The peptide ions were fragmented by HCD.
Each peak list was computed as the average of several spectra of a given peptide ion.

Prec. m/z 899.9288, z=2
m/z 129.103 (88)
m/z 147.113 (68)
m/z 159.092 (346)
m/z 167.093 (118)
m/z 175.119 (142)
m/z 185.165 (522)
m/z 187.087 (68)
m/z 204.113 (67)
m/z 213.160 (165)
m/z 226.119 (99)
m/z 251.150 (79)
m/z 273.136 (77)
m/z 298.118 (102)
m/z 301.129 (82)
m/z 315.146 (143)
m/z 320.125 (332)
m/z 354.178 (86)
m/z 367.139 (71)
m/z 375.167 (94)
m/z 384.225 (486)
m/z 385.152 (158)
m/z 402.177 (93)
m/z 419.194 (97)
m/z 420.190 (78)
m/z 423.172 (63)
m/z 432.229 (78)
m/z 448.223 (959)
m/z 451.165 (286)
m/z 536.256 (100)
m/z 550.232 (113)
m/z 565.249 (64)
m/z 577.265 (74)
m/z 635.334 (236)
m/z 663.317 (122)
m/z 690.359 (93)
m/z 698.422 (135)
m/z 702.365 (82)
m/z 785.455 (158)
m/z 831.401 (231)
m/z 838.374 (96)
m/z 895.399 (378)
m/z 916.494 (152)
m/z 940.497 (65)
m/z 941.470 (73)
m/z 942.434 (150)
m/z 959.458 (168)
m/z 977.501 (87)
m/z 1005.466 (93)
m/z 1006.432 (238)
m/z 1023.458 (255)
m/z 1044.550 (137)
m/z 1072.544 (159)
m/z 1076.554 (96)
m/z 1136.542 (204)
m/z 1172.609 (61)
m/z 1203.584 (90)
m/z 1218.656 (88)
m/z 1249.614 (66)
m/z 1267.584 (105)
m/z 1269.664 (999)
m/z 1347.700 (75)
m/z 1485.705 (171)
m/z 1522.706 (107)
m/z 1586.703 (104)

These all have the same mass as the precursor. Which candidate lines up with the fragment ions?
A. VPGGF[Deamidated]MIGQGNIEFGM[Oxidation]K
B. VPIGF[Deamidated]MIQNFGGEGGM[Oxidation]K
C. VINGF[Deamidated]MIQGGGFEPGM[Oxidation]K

Choice C, VINGF[Deamidated]MIQGGGFEPGM[Oxidation]K. The counts of b and y ions that match are 2 for A, 2 for B and 12 for C.

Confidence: 0.99
Identified fragments: 129.103 (y1-H2O) | 147.113 (y1) | 185.165 (a2) | 213.160 (b2) | 320.125 (int NGF[Deamidated]) | 384.225 (b4) | 448.223 (y4) | 451.165 (int NGF[Deamidated]M) | 577.265 (y5) | 663.317 (b6) | 831.401 (y9-CH4SO) | 838.374 (y8) | 895.399 (y9) | 959.458 (y10-CH4SO) | 1006.432 (y10-NH3) | 1023.458 (y10) | 1072.544 (y11-CH4SO) | 1136.542 (y11) | 1203.584 (y12-CH4SO) | 1267.584 (y12) | 1522.706 (y15-CH4SO) | 1586.703 (y15)